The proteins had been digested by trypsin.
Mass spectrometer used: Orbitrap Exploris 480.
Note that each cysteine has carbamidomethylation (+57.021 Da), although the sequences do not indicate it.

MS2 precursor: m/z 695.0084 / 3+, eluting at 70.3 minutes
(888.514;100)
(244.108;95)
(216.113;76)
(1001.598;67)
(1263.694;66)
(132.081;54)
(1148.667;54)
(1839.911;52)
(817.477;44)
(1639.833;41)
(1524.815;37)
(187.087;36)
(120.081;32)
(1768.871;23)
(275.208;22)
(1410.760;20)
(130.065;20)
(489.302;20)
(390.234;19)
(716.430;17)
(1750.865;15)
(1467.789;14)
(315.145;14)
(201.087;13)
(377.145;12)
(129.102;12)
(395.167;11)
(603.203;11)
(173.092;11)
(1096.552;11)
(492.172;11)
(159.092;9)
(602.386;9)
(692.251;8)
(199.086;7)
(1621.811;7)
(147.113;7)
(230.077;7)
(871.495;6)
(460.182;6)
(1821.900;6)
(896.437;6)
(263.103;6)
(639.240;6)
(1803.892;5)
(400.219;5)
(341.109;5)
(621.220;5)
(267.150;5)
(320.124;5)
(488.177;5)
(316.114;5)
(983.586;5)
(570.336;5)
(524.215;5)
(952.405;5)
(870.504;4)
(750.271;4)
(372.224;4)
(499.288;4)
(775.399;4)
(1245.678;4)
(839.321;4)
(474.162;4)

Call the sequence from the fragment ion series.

The precursor, m/z 695.0084 with charge state 3+, has neutral mass 2082.003 Da.

y ions, from the C-terminus, starting at water plus a proton (19.018):
y1 147.113: +128.095 = K
y2 275.208: +128.095 = K
y3 390.234: +115.026 = D
y4 489.302: +99.068 = V
y5 602.386: +113.084 = L/I
y6 716.430: +114.044 = N
y7 817.477: +101.047 = T
y8 888.514: +71.037 = A
y9 1001.598: +113.084 = L/I
y10 1148.667: +147.069 = F
y11 1263.694: +115.027 = D
y12 1410.760: +147.066 = F
y13 1467.789: +57.029 = G
y14 1524.815: +57.026 = G
y15 1639.833: +115.018 = D
y16 1768.871: +129.038 = E
y17 1839.911: +71.040 = A
Between the last y ion and the whole peptide (MH+): 243.10 = a gap (could be D + Q, or E + N, or G + W, in either order)

Start at 1.007 (a proton) and follow the b series from the N-terminus:
b2 244.108: +243.101 = a gap (could be D + Q, or E + N, or G + W, in either order)
b3 315.145: +71.037 = A

These singly charged ions give only part of the sequence: {243.101}AEDGGFDFLATNLVDKK. Read L as L or I.

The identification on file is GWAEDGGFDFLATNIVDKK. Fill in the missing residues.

243.101: GW, 243.101 by calculation
The whole peptide comes to 2082.006 Da, against 2082.003 measured.

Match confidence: 99%
Matched peaks: 120.08 is immonium F, 129.10 is y1-H2O, 147.11 is y1, 159.09 is immonium W, 173.09 is internal AT, 201.09 is internal AE, 216.11 is a2, 230.08 is internal DGG, 244.11 is b2, 263.10 is internal FD, 275.21 is y2, 315.15 is b3, 316.11 is internal AED, 320.12 is internal GFD, 372.22 is y3-H2O, 377.15 is internal DGGF, 390.23 is y3, 400.22 is internal LATN, 489.30 is y4, 602.39 is y5, 716.43 is y6, 817.48 is y7, 870.50 is y8-H2O, 871.50 is y8-NH3, 888.51 is y8, 983.59 is y9-H2O, 1001.60 is y9, 1148.67 is y10, 1245.68 is y11-H2O, 1263.69 is y11, 1410.76 is y12, 1467.79 is y13, 1524.82 is y14, 1621.81 is y15-H2O, 1639.83 is y15, 1750.87 is y16-H2O, 1768.87 is y16, 1821.90 is y17-H2O, 1839.91 is y17